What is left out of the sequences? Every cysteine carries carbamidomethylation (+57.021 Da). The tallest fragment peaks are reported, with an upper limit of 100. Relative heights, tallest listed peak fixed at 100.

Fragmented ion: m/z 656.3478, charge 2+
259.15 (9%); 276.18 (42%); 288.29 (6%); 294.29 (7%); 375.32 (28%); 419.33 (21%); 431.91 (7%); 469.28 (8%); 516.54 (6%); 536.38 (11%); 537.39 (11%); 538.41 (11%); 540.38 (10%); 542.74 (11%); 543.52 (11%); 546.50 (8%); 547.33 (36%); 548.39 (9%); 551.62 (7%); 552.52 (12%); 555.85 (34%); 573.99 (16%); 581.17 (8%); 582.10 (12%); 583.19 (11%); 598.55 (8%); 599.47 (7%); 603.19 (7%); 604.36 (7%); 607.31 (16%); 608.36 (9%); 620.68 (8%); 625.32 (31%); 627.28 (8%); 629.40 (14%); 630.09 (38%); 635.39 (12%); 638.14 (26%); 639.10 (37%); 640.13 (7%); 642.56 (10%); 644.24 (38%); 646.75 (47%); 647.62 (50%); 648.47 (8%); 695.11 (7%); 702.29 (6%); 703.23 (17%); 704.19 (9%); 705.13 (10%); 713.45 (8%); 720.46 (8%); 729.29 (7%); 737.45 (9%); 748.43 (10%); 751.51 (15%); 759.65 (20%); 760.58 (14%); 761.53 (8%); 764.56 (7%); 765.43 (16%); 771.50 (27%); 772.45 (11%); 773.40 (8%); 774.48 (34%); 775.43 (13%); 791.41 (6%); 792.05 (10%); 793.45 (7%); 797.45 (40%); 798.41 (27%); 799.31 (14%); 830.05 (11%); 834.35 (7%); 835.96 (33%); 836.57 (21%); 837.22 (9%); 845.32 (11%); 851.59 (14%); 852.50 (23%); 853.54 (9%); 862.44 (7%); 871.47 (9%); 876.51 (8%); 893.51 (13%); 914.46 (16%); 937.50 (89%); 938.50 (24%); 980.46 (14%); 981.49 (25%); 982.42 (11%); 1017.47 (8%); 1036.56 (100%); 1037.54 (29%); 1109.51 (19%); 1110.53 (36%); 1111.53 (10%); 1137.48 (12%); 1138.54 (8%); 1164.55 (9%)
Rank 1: FQVYNIQMIR - 0.99
Mods: none
Theoretical neutral mass: 1310.6805 Da
Mass error: +0.4 ppm
Matched intensity: 33%
Precursor neutral mass: 1310.681 Da
Stretches of unproven order: N5-I6, I9-R10
Annotation: 259.15 b2-NH3 | 276.18 b2 | 288.29 y2 | 375.32 b3 | 419.33 y3 | 469.28 y7++ | 538.41 b4 | 547.33 y4 | 548.39 y4 iso1 | 647.62 prec-H2O++ | 748.43 b6-NH3 | 765.43 b6 | 774.48 y6 | 775.43 y6 iso1 | 876.51 b7-NH3 | 893.51 b7 | 937.50 y7 | 938.50 y7 iso1 | 1036.56 y8 | 1037.54 y8 iso1 | 1164.55 y9

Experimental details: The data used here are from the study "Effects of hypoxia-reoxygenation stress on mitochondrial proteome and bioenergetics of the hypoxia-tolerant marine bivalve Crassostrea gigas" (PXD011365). Derived from Magallana gigas. Proteins were proteolysed with trypsin. Fragment m/z values are accurate only to about 0.5.